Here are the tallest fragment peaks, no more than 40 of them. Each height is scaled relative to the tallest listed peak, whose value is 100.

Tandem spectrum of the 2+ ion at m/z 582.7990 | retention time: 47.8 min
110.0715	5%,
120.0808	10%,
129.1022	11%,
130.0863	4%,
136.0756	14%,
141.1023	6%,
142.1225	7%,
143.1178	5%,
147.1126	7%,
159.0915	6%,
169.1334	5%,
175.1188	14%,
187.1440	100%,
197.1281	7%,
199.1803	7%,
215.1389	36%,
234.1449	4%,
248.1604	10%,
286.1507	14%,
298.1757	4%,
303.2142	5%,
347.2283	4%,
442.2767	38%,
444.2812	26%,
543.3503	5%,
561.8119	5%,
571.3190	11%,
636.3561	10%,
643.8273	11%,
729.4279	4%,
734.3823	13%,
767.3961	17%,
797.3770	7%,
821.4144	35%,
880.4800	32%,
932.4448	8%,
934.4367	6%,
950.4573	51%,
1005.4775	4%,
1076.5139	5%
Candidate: TLESYEPAVR
Confidence in the match: 0.99
Modifications: none
Elemental formula: C51H81N13O18
Calculated monoisotopic mass: 1163.5823 Da
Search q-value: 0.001
Measured neutral mass: 1163.583 Da
What each peak is: 175.1188 y1, 442.2767 y4, 571.3190 y5, 734.3823 y6, 821.4144 y7, 950.4573 y8, 215.1389 b2, 932.4448 y8-H2O, 197.1281 b2-H2O, 187.1440 a2, 136.0756 immonium Y

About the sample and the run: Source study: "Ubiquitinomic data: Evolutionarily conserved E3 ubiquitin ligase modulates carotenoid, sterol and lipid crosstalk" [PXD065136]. Sample: Phaffia rhodozyma. Recorded for this sample: strain: CBS 6938; material: cells; time: 12 h culture; extract: K-ε-GG ubiquitin remnant peptide enrichment. Peptides were generated by digestion with trypsin. Mass spectrometer: Q Exactive HF-X. Fragmentation method: HCD.